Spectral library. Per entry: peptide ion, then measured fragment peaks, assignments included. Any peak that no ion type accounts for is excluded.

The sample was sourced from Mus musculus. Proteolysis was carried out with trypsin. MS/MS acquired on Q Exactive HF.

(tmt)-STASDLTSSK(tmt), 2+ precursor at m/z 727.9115
230.170 = 100 intact tag
289.208 = 8 a1
317.203 = 18 b1
374.225 = 2 y5-NH3²⁺
376.276 = 22 y1
390.256 = 6 a2
400.238 = 3 b2-H2O
418.250 = 14 b2
461.293 = 6 a3
463.308 = 12 y2
489.287 = 11 b3
548.325 = 1 a4
550.342 = 15 y3
576.320 = 4 b4
633.376 = 1 y4-H2O
651.388 = 16 y4
673.339 = 2 b5-H2O
691.347 = 54 b5
718.904 = 4 p-H2O²⁺
764.473 = 19 y5
804.431 = 11 b6
879.496 = 4 y6
887.469 = 3 b7-H2O
905.476 = 7 b7
966.532 = 5 y7
992.509 = 5 b8
1037.572 = 5 y8
1061.538 = 2 b9-H2O
1138.611 = 5 y9
Match probability: 99%